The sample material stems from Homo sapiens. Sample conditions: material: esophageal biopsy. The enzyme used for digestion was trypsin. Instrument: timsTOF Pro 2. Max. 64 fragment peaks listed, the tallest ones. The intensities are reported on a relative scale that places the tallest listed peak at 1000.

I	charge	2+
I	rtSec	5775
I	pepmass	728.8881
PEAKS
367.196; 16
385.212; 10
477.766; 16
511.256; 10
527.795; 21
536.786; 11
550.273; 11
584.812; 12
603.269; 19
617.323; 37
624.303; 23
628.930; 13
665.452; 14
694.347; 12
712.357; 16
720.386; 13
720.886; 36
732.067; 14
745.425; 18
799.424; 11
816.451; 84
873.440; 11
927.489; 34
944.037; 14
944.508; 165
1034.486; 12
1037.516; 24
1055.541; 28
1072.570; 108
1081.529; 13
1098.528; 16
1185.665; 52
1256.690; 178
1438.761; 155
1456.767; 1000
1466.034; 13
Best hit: EAALQQAKEELAR
Confidence: almost certain
Other contenders: none
Mass error: -4.5 ppm; Backbone bonds with an ion: 8 of 12; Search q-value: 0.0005; Protein's organism: Homo sapiens; Cleavage: one end was not made by the enzyme; Order not fixed by the main ion series: E1-A2, L11-R13
Fragment ions:
367.196  b4-H2O+
385.212  b4+
527.795  y9-H2O++
536.786  y9++
584.812  y10-NH3++
617.323  y5+
624.303  b6-NH3+
694.347  b7-H2O+
712.357  b7+
720.386  precursor-NH3++
745.425  y6+
799.424  y7-NH3+
816.451  y7+
927.489  y8-NH3+
944.508  y8+
1055.541  y9-NH3+
1072.570  y9+
1081.529  b10-NH3+
1098.528  b10+
1185.665  y10+
1256.690  y11+
1456.767  precursor+